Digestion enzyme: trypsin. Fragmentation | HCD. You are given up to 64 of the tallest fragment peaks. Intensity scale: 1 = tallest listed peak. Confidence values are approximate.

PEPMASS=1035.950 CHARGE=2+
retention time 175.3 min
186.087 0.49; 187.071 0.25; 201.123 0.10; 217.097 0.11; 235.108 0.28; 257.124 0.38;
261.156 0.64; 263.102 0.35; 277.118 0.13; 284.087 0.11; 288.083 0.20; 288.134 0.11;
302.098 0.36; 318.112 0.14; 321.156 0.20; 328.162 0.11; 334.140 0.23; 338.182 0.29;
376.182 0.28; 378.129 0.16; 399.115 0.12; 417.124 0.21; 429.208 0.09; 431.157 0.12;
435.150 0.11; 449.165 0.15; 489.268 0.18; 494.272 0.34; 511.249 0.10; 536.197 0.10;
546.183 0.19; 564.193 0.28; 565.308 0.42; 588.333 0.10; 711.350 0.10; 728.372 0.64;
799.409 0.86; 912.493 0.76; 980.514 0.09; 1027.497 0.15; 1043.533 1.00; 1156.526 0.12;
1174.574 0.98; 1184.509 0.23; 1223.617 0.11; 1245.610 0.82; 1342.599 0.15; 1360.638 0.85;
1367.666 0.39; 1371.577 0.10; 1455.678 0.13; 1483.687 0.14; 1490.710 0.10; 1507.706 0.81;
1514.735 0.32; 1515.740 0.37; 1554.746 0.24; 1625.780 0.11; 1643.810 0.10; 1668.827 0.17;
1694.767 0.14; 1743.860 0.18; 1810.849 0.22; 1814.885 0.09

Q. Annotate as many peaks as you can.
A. [(338.182, "y2 +YR"), (494.272, "y4 +GV"), (565.308, "y5 +A"), (728.372, "y6 +Y"), (799.409, "y7 +A"), (912.493, "y8 +L"), (1043.533, "y9 +M"), (1174.574, "y10 +M"), (1245.610, "y11 +A"), (1360.638, "y12 +D"), (1507.706, "y13 +F"), (263.102, "b2 +FD"), (378.129, "b3 +D"), (435.150, "b4 +G"), (564.193, "b5 +E"), (321.156, "y2-NH3"), (711.350, "y6-NH3"), (546.183, "b5-H2O"), (235.108, "a2"), (536.197, "a5"), (187.071, "internal-GE"), (277.118, "internal-EF"), (284.087, "internal-DGE-H2O"), (288.083, "internal-DDG"), (302.098, "internal-DGE"), (318.112, "internal-DAM"), (334.140, "internal-GEF"), (417.124, "internal-DDGE"), (449.165, "internal-DGEF")]

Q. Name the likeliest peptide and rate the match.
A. FDDGEFDAMMLAYAGVYR
How sure: 0.99

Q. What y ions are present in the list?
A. y2, y4, y5, y6, y7, y8, y9, y10, y11, y12 and y13.